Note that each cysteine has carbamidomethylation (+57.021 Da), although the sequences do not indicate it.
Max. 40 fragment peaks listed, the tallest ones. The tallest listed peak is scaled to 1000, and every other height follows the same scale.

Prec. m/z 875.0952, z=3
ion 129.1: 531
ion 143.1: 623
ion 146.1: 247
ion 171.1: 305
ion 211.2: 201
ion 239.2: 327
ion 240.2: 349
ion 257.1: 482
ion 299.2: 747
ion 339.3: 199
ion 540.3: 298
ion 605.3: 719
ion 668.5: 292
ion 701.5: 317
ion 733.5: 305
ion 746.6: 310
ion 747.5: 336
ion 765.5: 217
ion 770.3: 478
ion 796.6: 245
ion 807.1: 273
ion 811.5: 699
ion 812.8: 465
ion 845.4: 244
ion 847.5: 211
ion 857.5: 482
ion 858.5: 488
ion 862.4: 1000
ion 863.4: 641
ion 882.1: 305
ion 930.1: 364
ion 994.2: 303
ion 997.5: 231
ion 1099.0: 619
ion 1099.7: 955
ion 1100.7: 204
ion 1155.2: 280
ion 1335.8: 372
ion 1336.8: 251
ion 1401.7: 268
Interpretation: AVQQPIKAEEKPGRNDPCPCGSGK
Estimated probability: 0.90
Modifications: only the fixed ones
Calculated mass: 2622.2643 Da
Mass error: -0.2 ppm
Neutral mass: 2622.264 Da
Interpreted peaks: y(3)^2 = 146.1; y(6) = 605.3; y(8) = 862.4; y(13) = 1401.7; y(13)^2 = 701.5; y(18)^2 = 994.2; y(20)^2 = 1099.0; b(2) = 171.1; b(3) = 299.2; y(1)-H2O = 129.1; y(8)-NH3 = 845.4; b(7)-H2O = 747.5; a(2) = 143.1; y(17)^2 or b(17)^2 = 930.1; y(8) iso1 = 863.4

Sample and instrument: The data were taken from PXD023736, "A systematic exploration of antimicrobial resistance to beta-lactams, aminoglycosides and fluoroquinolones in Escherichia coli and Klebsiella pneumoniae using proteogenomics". The sample analysed here came from Escherichia coli. Conditions of this sample: material: cell pellet; medium: Mueller-Hinton II broth; time: overnight culture. Proteolysis: trypsin. How were the spectra acquired? On Orbitrap Fusion Lumos, using HCD. MS2 resolution: low (0.5 m/z tolerance).